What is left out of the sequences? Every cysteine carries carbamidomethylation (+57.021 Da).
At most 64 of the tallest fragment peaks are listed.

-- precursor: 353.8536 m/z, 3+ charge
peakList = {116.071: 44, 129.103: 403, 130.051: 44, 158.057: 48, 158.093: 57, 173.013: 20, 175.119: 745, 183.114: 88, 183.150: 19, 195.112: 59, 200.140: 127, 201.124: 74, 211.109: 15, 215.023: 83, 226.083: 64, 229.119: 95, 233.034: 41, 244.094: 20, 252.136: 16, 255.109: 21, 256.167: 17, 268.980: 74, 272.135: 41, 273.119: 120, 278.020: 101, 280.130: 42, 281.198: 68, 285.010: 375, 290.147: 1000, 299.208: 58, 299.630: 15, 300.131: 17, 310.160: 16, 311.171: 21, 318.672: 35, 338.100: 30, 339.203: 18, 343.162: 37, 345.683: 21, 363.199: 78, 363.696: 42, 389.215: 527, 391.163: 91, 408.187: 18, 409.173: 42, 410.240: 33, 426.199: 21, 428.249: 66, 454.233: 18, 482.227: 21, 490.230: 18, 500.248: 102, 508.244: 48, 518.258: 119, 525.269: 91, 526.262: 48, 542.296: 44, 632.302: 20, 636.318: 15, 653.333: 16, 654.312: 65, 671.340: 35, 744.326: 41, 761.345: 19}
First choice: AKVENEVDR (confidence 99%)
Chemical formula: C43H74N14O17 | Mass error: +3.1 ppm | Bonds covered: 7 of 8 | Protein's organism: Homo sapiens | Precursor neutral mass: 1058.539 Da | Stretches of unproven order: A1-K2
Peak annotations:
y1+	175.12
y2+	290.15
y3+	389.22
y3++	195.11
y4+	518.26
y5+	632.30
y6+	761.35
b2+	200.14
b3+	299.21
b4+	428.25
b5+	542.30
b6+	671.34
y1-NH3+	158.09
y2-H2O+	272.14
y2-NH3+	273.12
y4-H2O+	500.25
b2-NH3+	183.11
b3-H2O+	281.20
b4-H2O+	410.24
b5-NH3+	525.27
b6-H2O+	653.33
b6-NH3+	654.31
VE-CO internal	201.12
VE-H2O internal	211.11
EN-H2O internal	226.08
VE internal	229.12
EN internal	244.09
VEN internal	343.16

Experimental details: Material from Homo sapiens was analysed. Protease: trypsin. Fragmentation | HCD.